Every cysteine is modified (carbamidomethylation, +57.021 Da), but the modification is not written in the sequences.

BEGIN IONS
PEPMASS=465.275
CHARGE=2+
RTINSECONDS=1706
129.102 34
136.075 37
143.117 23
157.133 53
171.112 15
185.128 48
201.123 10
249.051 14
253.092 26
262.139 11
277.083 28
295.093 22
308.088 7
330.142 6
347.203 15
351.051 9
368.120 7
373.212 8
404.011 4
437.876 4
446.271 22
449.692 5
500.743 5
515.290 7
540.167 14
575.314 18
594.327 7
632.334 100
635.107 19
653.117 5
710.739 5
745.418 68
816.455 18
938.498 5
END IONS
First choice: LAIGEVATR 99%
Modifications: none
Molecular formula: C40H72N12O13
Theoretical neutral mass: 928.5342 Da
Intensity explained: 57%
Bond coverage: 6 of 8
Protein: Integral membrane protein (MSMEG_5066, A0R2C8)
Position in protein: 131-139
Organism: Mycolicibacterium smegmatis
Measured neutral mass: 928.535 Da
Order not shown by the fragments: A7-R9
Fragment matches: y3 (347.203), y4 (446.271), y5 (575.314), y6 (632.334), y7 (745.418), y7++ (373.212), y8 (816.455), b2 (185.128), a2 (157.133), internal IG-CO (143.117), internal IG (171.112)

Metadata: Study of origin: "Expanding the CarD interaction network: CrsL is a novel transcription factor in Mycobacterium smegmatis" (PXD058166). Species: Mycolicibacterium smegmatis. The sample: material: cells; genotype: CarD-FLAG; treatment: anhydrotetracycline induction; dose: 1 ng/mL anhydrotetracycline; time: exponential phase (6 h); medium: Middlebrook 7H9 with 0.2% glycerol and 0.05% Tween 80; extract: anti-FLAG immunoprecipitation eluate. The sample was digested using trypsin. Fragment spectra were generated by HCD and measured on Orbitrap Fusion Lumos.